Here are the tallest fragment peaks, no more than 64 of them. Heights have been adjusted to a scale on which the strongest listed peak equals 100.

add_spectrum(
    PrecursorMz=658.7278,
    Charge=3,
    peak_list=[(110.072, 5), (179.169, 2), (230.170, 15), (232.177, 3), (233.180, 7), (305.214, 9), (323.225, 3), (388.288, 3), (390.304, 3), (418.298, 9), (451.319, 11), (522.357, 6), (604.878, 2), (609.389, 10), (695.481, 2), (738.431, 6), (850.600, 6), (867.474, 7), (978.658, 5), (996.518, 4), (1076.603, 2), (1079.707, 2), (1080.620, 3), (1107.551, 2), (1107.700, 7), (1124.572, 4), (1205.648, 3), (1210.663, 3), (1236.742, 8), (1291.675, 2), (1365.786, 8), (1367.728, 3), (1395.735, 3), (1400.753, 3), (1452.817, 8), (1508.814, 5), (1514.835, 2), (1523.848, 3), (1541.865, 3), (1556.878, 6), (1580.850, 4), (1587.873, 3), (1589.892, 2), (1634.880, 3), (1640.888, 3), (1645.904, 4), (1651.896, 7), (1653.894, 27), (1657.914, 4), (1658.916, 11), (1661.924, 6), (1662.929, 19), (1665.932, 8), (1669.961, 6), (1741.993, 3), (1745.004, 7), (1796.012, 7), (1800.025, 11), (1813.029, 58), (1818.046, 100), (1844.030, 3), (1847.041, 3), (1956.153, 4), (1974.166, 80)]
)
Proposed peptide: (+304.21)-LK(+304.21)QEEESAK(+304.21)
Reliability: confident, 99%
Mods: a TMTpro tag on the N-terminus, a TMTpro tag on K2 and a TMTpro tag on K9
Calculated monoisotopic mass: 1973.1615 Da
Precursor error: +0.0 ppm
Explained intensity: 35%
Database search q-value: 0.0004
Species: Python bivittatus
Peak labels: 1974.166: parent, 451.319: y1, 609.389: y3, 418.298: b1, 305.214: whole tag, 1452.817: b7, 1236.742: b5, 1365.786: b6, 1107.700: b4, 867.474: y5, 1556.878: y8, 522.357: y2, 850.600: b2, 738.431: y4, 978.658: b3, 996.518: y6, 1124.572: y7, 1523.848: b8, 390.304: a1, 1107.551: y7-NH3, 1079.707: a4

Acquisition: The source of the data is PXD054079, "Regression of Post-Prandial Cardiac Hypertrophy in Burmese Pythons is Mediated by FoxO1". Sample from Python bivittatus. The sample was digested using trypsin. Instrument = Q Exactive HF-X. Note that fragments of known charge are reported as if singly charged.